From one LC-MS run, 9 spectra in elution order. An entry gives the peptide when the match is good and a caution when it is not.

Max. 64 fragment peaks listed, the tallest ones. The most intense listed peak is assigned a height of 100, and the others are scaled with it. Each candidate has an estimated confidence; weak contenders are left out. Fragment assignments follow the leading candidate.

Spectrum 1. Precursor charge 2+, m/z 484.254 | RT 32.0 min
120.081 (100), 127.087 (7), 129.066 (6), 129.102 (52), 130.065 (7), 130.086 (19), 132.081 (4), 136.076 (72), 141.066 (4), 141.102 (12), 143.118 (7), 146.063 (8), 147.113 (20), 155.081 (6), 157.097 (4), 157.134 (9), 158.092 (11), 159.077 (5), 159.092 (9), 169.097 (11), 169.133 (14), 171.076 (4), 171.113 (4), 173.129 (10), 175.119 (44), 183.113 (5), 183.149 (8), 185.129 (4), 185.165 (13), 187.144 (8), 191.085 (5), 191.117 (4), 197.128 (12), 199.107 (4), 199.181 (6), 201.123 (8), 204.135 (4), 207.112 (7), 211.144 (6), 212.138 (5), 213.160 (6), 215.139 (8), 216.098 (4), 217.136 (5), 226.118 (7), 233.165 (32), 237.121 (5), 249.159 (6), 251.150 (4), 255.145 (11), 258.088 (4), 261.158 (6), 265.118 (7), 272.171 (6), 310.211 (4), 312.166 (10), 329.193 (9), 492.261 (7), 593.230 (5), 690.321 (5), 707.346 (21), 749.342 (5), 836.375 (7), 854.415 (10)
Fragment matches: 120.081 [Imm-F] | 127.087 [internal GP-CO] | 136.076 [Imm-Y] | 155.081 [internal GP] | 158.092 [y1-NH3] | 175.119 [y1] | 216.098 [internal NT] | 233.165 [a2] | 237.121 [internal TY-CO] | 255.145 [y2-NH3] | 261.158 [b2] | 265.118 [internal TY] | 272.171 [y2] | 312.166 [y3-NH3] | 329.193 [y3] | 492.261 [y4] | 690.321 [y6-NH3] | 707.346 [y6] | 854.415 [y7]
Proposed peptide: IFNTYGPR
ID confidence: 0.45
Other contenders: LFNTYGPR - 0.45; something else - 0.10

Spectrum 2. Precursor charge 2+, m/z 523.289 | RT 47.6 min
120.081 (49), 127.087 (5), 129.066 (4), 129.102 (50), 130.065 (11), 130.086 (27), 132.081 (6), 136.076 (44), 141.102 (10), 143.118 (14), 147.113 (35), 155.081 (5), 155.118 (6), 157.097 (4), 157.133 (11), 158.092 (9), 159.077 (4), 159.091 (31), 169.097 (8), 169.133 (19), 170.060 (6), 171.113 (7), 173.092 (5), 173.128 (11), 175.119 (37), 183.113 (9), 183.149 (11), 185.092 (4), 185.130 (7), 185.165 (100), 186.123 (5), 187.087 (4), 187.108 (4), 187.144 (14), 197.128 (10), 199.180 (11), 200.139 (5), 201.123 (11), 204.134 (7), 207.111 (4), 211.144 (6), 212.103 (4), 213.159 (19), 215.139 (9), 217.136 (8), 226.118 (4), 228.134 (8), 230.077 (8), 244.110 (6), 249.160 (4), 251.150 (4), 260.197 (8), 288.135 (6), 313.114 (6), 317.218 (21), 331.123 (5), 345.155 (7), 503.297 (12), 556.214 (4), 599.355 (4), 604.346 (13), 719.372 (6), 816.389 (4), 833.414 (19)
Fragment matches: 129.102 [y1-H2O] | 130.086 [y1-NH3] | 147.113 [y1] | 159.091 [Imm-W] | 185.165 [a2] | 213.159 [b2] | 260.197 [y2] | 313.114 [internal NDT-H2O] | 317.218 [y3] | 331.123 [internal NDT] | 345.155 [internal TWG] | 503.297 [y4] | 604.346 [y5] | 719.372 [y6] | 816.389 [y7-NH3] | 833.414 [y7]
Proposed peptide: VLNDTWGIK
ID confidence: 0.99
Other contenders: none in contention
Elemental formula: C48H76N12O14; Bond coverage: 7 of 8; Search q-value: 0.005

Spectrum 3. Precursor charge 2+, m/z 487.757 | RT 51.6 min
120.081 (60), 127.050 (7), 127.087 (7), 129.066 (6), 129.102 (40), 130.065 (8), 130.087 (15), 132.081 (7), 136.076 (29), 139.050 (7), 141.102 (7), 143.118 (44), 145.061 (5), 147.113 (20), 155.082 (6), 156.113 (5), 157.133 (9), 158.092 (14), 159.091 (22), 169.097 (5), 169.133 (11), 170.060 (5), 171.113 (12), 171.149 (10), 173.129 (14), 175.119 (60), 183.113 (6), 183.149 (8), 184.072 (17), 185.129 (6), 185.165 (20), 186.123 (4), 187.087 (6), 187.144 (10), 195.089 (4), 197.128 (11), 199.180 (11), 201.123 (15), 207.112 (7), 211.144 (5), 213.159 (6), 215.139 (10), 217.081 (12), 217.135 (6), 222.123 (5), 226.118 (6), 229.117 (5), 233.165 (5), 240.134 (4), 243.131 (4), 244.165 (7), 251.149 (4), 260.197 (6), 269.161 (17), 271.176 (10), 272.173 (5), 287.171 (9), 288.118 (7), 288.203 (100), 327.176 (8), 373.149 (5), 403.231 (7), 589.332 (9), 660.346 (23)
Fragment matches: 127.050 [b2-H2O] | 145.061 [b2] | 158.092 [y1-NH3] | 159.091 [Imm-W] | 175.119 [y1] | 184.072 [b3-H2O] | 271.176 [y2-NH3] | 288.203 [y2] | 373.149 [internal AWD] | 403.231 [y3] | 660.346 [y5]
Proposed peptide: GSGIAWDLR
ID confidence: 0.80
Other contenders: something else - 0.20

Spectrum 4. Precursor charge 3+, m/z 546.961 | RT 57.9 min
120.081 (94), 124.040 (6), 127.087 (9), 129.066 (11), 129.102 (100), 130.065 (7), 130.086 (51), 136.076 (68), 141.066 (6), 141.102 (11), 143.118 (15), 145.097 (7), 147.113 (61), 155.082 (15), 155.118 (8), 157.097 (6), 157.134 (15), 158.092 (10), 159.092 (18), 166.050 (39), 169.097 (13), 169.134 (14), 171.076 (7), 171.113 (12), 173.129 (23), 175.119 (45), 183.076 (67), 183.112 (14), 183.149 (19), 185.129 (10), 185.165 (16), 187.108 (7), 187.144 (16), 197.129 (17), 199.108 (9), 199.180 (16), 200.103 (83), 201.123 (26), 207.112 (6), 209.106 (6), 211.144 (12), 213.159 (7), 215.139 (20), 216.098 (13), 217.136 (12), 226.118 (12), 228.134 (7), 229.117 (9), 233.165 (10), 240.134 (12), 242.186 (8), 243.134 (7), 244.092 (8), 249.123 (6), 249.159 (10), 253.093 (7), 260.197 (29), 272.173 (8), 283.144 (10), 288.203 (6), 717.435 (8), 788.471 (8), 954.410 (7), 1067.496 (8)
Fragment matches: 129.102 [y1-H2O] | 130.086 [y1-NH3] | 147.113 [y1] | 183.076 [b2-NH3] | 187.144 [y3++] | 200.103 [b2] | 216.098 [internal SGA] | 242.186 [y2-H2O] | 260.197 [y2] | 717.435 [y7] | 788.471 [y8]
Proposed peptide: AQLSGAADHAAAMALLK
ID confidence: 0.90
Other contenders: none in contention
Elemental formula: C70H119N21O22S; Bond coverage: 6 of 16; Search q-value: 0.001; Source protein: Small-conductance mechanosensitive channel (mscS, A0A080LYD7); Position in protein: 183-199

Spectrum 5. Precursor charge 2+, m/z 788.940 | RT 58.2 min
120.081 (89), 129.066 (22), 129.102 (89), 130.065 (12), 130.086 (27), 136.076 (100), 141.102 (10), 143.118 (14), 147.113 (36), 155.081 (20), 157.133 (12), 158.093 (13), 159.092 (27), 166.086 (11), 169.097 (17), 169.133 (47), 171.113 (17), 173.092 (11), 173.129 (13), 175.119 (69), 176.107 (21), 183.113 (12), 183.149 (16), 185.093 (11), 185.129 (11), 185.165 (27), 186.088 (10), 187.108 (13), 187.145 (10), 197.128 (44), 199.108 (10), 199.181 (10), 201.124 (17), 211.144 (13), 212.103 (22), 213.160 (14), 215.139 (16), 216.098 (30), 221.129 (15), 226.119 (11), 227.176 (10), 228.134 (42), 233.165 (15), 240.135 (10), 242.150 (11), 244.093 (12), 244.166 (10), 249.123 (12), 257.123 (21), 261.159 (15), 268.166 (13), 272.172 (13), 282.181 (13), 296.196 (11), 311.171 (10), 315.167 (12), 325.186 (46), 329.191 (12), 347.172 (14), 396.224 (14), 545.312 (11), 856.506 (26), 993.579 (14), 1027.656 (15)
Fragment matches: 158.093 [y1-NH3] | 175.119 [y1] | 185.165 [a2] | 213.160 [b2] | 272.172 [y2] | 329.191 [y3] | 856.506 [y8]
Proposed peptide: VLGGEGAHGMLILGPR
ID confidence: 0.90
Other contenders: none in contention
Elemental formula: C69H117N21O19S; Bond coverage: 5 of 15; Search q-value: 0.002

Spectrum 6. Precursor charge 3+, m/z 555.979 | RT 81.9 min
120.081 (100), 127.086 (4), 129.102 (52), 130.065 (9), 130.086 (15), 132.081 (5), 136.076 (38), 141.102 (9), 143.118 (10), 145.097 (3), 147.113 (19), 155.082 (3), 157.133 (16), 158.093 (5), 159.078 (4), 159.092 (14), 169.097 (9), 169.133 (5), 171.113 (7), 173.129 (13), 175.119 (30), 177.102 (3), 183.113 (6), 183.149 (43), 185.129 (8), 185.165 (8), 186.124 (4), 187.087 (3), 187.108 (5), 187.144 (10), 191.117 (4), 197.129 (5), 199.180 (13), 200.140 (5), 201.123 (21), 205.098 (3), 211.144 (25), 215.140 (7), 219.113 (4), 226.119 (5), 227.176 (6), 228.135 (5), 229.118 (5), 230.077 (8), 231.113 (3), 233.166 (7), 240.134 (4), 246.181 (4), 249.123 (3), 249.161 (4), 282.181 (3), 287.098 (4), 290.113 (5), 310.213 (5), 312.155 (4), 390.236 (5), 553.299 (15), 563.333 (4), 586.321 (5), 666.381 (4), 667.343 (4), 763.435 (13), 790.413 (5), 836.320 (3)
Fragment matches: 120.081 [b3-H2O++] | 129.102 [y1-H2O] | 130.086 [y1-NH3] | 136.076 [Imm-Y] | 147.113 [y1] | 183.113 [b2-NH3] | 187.108 [y4-NH3++] | 200.140 [b2] | 240.134 [b3-NH3] | 246.181 [y2] | 390.236 [y4] | 553.299 [y5] | 586.321 [b6] | 666.381 [y6] | 763.435 [y7] | 790.413 [b8]
Proposed peptide: KAGESIFGIPIYGSVK
ID confidence: 0.99
Other contenders: none in contention
Elemental formula: C78H124N18O22; Bond coverage: 9 of 15; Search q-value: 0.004; Source protein: Succinate--CoA ligase [ADP-forming] subunit alpha (sucD, A0A5S4EK26); Position in protein: 46-61

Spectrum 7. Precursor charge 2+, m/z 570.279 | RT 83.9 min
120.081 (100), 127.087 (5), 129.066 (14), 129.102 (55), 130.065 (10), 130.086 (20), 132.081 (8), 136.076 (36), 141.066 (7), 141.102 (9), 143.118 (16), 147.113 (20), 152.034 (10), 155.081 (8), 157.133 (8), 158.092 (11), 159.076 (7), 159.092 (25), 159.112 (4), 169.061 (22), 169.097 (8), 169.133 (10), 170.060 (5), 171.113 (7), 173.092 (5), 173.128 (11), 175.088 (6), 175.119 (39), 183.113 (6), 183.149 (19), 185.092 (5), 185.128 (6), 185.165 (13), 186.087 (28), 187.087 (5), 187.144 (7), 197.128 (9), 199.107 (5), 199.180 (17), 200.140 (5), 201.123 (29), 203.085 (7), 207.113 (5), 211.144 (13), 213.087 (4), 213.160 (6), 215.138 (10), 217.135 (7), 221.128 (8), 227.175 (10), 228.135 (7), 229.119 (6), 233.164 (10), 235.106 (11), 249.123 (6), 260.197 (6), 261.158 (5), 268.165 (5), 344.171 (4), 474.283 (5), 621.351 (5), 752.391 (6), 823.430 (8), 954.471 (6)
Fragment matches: 120.081 [Imm-F] | 158.092 [a2] | 159.092 [Imm-W] | 169.061 [b2-NH3] | 175.119 [y1] | 186.087 [b2] | 344.171 [y2-NH3] | 474.283 [y3] | 621.351 [y4] | 752.391 [y5] | 823.430 [y6] | 954.471 [y7]
Proposed peptide: GQMAMFLWR
ID confidence: 0.99
Other contenders: none in contention
Elemental formula: C52H78N14O11S2; Bond coverage: 6 of 8; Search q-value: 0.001; Source protein: SLH domain-containing protein (BN381_350100, R4Z0P3); Position in protein: 320-328

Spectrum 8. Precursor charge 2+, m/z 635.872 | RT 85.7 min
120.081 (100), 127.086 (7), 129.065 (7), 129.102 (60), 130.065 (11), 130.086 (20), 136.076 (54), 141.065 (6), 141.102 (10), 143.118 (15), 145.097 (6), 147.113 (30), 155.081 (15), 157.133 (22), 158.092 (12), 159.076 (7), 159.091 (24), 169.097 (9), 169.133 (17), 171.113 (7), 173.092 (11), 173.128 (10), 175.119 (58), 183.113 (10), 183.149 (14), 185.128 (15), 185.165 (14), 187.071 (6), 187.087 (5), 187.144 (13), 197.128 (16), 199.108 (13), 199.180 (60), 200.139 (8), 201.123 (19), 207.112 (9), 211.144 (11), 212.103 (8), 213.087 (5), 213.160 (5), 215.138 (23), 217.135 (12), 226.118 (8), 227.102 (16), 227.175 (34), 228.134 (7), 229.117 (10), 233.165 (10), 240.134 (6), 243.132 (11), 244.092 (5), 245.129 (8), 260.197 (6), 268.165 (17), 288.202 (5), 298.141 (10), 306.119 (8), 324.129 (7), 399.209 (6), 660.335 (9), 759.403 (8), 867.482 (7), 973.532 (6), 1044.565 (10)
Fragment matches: 158.092 [y1-NH3] | 175.119 [y1] | 199.180 [a2] | 227.175 [b2] | 660.335 [y5] | 759.403 [y6] | 973.532 [y8] | 1044.565 [y9]
Proposed peptide: LLATLVNELER
ID confidence: 0.75
Other contenders: something else - 0.25

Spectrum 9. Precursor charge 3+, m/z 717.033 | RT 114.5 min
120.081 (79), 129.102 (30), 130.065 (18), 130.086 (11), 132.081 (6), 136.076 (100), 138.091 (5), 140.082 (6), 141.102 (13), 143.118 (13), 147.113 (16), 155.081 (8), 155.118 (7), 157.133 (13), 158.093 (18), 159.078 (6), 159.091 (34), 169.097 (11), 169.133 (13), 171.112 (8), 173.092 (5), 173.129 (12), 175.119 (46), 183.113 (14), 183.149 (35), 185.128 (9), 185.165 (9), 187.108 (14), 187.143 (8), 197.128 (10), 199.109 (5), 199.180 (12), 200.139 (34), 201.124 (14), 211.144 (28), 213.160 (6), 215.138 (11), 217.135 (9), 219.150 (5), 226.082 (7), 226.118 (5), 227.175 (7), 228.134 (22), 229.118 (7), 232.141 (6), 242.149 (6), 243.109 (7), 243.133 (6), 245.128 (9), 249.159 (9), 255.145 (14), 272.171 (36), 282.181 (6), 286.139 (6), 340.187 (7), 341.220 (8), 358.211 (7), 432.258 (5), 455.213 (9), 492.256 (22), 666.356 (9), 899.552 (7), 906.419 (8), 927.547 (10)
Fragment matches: 136.076 [Imm-Y] | 158.093 [y1-NH3] | 159.091 [Imm-W] | 175.119 [y1] | 200.139 [a2] | 228.134 [b2] | 255.145 [y2-NH3] | 272.171 [y2] | 286.139 [internal GID] | 341.220 [b3] | 492.256 [y4] | 906.419 [y7]
Proposed peptide: NLLNQGIDVYLNNWGYPR
ID confidence: 0.90
Other contenders: none in contention
Elemental formula: C98H145N27O28; Bond coverage: 6 of 17; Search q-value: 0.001

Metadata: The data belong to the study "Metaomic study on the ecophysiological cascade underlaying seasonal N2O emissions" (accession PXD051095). Sample conditions: organism: wastewater treatment plant microbial community; extract: total protein, tryptic peptides. Proteins were subjected to digestion with trypsin. Acquisition details: instrument Q Exactive Plus, fragmentation HCD.